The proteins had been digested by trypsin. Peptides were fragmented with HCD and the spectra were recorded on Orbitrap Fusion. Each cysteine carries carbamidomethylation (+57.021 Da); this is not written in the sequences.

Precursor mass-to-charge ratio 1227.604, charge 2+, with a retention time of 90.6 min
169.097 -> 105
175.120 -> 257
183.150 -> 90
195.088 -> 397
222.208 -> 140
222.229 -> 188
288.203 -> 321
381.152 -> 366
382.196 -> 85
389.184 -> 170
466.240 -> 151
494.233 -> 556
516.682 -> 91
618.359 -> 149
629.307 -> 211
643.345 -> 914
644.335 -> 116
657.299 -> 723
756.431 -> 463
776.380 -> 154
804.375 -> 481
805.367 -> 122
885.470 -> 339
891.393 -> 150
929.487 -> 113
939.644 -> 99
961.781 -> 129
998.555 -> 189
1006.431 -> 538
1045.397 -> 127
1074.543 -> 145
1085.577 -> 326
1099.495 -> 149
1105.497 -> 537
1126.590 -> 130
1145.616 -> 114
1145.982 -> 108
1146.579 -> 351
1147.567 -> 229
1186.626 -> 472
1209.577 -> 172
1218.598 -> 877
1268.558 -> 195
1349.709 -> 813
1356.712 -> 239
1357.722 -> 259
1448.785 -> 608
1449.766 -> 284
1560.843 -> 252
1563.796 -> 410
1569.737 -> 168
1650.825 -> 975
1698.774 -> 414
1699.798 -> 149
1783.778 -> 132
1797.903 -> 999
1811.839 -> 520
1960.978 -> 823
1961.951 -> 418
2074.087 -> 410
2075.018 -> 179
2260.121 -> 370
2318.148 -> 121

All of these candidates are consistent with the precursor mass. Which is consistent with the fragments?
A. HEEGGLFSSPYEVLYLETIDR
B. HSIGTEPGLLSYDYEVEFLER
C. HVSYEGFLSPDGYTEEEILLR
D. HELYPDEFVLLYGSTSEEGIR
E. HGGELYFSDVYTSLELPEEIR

HGGELYFSDVYTSLELPEEIR, candidate E.

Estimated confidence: 98%
Fragment assignments: [(175.120, "y1"), (195.088, "b2"), (288.203, "y2"), (381.152, "b4"), (466.240, "a5"), (494.233, "b5"), (629.307, "a6"), (643.345, "y5"), (657.299, "b6"), (756.431, "y6"), (776.380, "a7"), (804.375, "b7"), (885.470, "y7"), (891.393, "b8"), (998.555, "y8"), (1006.431, "b9"), (1085.577, "y9"), (1105.497, "b10"), (1186.626, "y10"), (1218.598, "prec-H2O^2+"), (1268.558, "b11"), (1349.709, "y11"), (1448.785, "y12"), (1563.796, "y13"), (1569.737, "b14"), (1650.825, "y14"), (1698.774, "b15"), (1797.903, "y15"), (1811.839, "b16"), (1960.978, "y16"), (2260.121, "y19")]